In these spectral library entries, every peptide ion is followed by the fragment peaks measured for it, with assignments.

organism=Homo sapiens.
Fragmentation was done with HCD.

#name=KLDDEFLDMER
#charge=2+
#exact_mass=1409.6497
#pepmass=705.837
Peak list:
120.082 2 imm. F
129.103 100
136.077 1
158.093 2 y1-NH3
175.120 29 y1
197.166 19
199.109 3
214.193 5 a2
224.178 10 b2-H2O
225.161 6 b2-NH3
242.187 12 b2
245.079 2 int DE
287.136 2 y2-NH3
304.164 5 y2
329.219 2 a3
339.202 2 b3-H2O
340.187 5 b3-NH3
357.215 17 b3
360.106 6 int DDE
418.177 4 y3-NH3
426.236 3
435.204 57 y3
437.204 5
454.232 2 b4-H2O
455.221 1 b4-NH3
472.243 16 b4
473.188 2 int LDDE
507.176 6 int DDEF
533.201 1 y4-NH3
550.232 21 y4
573.286 2
583.275 4 b5-H2O
601.287 5 b5
620.259 2
663.318 23 y5
665.319 2
689.320 2
696.832 7 prec-H2O++
697.326 18 prec-NH3++
697.828 24 prec-NH3++ iso1
720.359 3 a6
721.348 1
731.335 2 b6-NH3
740.378 1
748.356 2 b6
810.386 33 y6
861.437 2 b7
862.442 2 b7 iso1
921.418 4 y7-H2O
939.428 36 y7
976.469 12 b8
1036.437 2
1054.457 33 y8
1055.461 34 y8 iso1
1107.526 2
1151.481 3 y9-H2O
1152.464 5 y9-NH3
1169.484 95 y9
1237.548 5
1265.525 2
1282.571 63 y10
1292.551 5
1293.553 5
1296.054 2
Confidence: 99%